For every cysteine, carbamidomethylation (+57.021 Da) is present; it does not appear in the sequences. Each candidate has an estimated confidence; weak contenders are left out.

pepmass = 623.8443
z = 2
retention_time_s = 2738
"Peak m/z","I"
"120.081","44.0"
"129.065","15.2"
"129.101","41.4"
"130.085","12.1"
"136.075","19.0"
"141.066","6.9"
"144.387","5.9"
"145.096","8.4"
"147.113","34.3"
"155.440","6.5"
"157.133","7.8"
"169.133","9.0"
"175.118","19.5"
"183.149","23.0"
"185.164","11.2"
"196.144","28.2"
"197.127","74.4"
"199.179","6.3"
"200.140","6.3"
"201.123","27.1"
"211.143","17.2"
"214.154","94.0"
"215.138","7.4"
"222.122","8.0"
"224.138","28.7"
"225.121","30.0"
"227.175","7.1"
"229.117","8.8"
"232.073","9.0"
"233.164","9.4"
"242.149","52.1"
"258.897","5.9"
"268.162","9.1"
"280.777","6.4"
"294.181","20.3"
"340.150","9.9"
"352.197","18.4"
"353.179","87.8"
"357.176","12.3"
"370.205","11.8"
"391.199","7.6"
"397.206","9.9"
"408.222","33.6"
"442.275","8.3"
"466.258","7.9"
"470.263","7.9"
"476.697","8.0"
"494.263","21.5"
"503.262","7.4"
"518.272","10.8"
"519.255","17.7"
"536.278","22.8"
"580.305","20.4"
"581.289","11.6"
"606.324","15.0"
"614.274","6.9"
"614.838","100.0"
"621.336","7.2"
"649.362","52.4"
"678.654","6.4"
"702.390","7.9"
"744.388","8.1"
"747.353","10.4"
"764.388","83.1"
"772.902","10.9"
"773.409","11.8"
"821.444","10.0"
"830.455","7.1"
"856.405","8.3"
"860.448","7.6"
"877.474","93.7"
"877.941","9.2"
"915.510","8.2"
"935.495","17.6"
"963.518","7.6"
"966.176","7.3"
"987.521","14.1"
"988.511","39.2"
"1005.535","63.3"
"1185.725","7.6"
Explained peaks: 147.11 y1+, 294.18 y2+, 408.22 y3+, 536.28 y4+, 649.36 y5+, 764.39 y6+, 877.47 y7+, 1005.54 y8+, 503.26 y8++, 242.15 b2+, 370.21 b3+, 129.10 y1-H2O+, 130.09 y1-NH3+, 391.20 y3-NH3+, 518.27 y4-H2O+, 519.26 y4-NH3+, 747.35 y6-NH3+, 860.45 y7-NH3+, 987.52 y8-H2O+, 988.51 y8-NH3+, 494.26 y8-H2O++, 224.14 b2-H2O+, 225.12 b2-NH3+, 352.20 b3-H2O+, 353.18 b3-NH3+, 466.26 b4-NH3+, 580.31 b5-H2O+, 581.29 b5-NH3+, 821.44 b7-H2O+, 935.50 b8-H2O+, 214.15 a2+, 614.84 parent-H2O++, 201.12 internal LD-CO, 229.12 internal LD, 357.18 internal QLD, 120.08 immonium F
What it could be: {"QLQLDLQNFK": "confident"}
Calculated monoisotopic mass: 1245.6717 Da
Precursor mass error: +1.9 ppm
Backbone bonds with an ion: 8 of 9
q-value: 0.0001
Protein match: HoloCentric chromosome binding Protein (hcp-2, Q22257)
Protein's organism: Caenorhabditis elegans
Order not shown by the fragments: Q1-L2

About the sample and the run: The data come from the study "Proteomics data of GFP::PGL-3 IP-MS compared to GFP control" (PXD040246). The sample originates from Caenorhabditis elegans. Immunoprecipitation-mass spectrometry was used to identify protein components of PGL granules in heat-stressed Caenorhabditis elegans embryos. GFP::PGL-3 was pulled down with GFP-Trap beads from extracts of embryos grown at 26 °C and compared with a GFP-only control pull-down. Sample conditions: material: embryos; treatment: heat stress (26 °C); extract: GFP-Trap immunoprecipitation. Proteins were subjected to digestion with trypsin. MS/MS on Orbitrap Exploris 480, fragmentation by HCD.